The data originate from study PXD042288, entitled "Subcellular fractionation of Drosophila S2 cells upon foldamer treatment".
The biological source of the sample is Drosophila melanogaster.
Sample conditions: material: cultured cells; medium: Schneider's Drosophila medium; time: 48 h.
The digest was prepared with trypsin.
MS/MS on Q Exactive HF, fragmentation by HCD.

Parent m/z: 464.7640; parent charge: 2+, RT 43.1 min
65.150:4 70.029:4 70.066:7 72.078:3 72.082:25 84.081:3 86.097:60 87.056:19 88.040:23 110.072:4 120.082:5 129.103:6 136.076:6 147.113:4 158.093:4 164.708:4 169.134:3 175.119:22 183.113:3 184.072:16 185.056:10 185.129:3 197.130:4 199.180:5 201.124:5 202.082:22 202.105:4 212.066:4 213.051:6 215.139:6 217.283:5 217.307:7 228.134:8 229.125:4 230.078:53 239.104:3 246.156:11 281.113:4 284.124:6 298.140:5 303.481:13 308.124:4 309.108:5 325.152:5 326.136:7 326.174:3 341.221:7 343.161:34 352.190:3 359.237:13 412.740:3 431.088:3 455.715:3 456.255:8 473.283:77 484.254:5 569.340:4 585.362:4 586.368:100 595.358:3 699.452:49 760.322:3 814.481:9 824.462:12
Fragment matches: 175.119 -> y1, 246.156 -> y2, 359.237 -> y3, 473.283 -> y4, 586.368 -> y5, 699.452 -> y6, 814.481 -> y7, 230.078 -> b2, 343.161 -> b3, 158.093 -> y1-NH3, 569.340 -> y5-NH3, 212.066 -> b2-H2O, 213.051 -> b2-NH3, 325.152 -> b3-H2O, 326.136 -> b3-NH3, 87.056 -> a1, 202.082 -> a2, 456.255 -> prec-NH3^2, 185.129 -> int(IA), 228.134 -> int(LN), 341.221 -> int(LLN), 86.097 -> immonium L/I, 88.040 -> immonium D
Candidate: NDLLNIAR - very strong, 99%
Modified residues: none; Chemical formula: C39H69N13O13; Calculated monoisotopic mass: 927.5138 Da; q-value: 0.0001; Protein match: T-complex protein 1 subunit beta (CCT2, Q9W392); Taxon: Drosophila melanogaster; Neutral mass: 927.513 Da